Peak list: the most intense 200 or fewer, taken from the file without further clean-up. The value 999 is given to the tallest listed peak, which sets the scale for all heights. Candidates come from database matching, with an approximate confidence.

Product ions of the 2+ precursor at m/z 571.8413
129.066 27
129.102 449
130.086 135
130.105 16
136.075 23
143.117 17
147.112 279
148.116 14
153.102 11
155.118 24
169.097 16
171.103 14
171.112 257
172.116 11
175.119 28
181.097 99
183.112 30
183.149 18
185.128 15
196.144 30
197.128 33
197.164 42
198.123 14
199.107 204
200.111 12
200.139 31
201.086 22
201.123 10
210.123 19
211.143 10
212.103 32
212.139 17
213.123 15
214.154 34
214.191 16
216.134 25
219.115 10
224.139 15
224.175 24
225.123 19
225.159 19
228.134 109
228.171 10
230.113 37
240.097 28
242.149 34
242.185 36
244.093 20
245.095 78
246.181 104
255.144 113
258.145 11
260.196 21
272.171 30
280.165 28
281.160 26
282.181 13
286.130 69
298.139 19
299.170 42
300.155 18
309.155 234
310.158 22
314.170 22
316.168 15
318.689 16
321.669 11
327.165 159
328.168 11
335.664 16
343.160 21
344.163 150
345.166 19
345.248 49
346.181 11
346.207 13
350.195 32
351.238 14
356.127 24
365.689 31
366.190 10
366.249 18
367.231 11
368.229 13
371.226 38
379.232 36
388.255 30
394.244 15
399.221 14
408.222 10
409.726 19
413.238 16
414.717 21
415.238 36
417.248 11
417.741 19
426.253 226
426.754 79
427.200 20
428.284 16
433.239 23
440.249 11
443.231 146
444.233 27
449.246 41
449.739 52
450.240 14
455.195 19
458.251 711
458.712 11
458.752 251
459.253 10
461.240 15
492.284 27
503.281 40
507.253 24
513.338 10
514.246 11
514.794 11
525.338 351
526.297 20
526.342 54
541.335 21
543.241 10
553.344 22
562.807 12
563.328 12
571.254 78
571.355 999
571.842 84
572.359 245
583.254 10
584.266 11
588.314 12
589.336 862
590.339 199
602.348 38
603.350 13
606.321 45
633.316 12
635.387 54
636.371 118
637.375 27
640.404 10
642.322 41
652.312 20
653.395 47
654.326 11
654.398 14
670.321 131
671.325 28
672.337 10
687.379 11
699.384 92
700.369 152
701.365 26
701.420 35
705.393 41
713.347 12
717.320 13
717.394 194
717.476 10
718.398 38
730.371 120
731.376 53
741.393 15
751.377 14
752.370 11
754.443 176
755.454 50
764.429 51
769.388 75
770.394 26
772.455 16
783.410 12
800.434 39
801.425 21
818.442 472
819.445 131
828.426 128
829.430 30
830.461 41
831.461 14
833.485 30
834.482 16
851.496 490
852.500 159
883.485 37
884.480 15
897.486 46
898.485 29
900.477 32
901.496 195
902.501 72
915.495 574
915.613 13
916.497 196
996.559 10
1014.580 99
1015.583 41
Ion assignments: 147.112 [y1], 260.196 [y2], 388.255 [y3], 503.281 [y4], 602.348 [y5], 701.420 [y6], 830.461 [y7], 901.496 [y8], 1014.580 [y9], 242.185 [b2], 541.335 [b5], 640.404 [b6], 883.485 [b8], 129.102 [y1-H2O], 130.086 [y1-NH3], 371.226 [y3-NH3], 224.175 [b2-H2O], 225.159 [b2-NH3], 433.239 [b8-H2O(2+)], 214.191 [a2], 513.338 [a5], 563.328 [precursor-NH3(2+)], 571.842 [precursor(2+)], 130.105 [y1-H2O isotope], 148.116 [y1 isotope], 603.350 [y5 isotope], 831.461 [y7 isotope], 884.480 [b8 isotope], 902.501 [y8 isotope], 1015.583 [y9 isotope]
Potential peptides: {"KLAEVVDQIK": "90%"}
Molecular formula: C51H91N13O16
Explained intensity: 14%
Cleavages seen: 9 of 9
Precursor neutral mass: 1141.668 Da
Residues the ladder does not order: none

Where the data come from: Sample: Marchantia polymorpha. The proteins had been digested by trypsin. The spectra come from Orbitrap Exploris 480, and fragmentation was by HCD.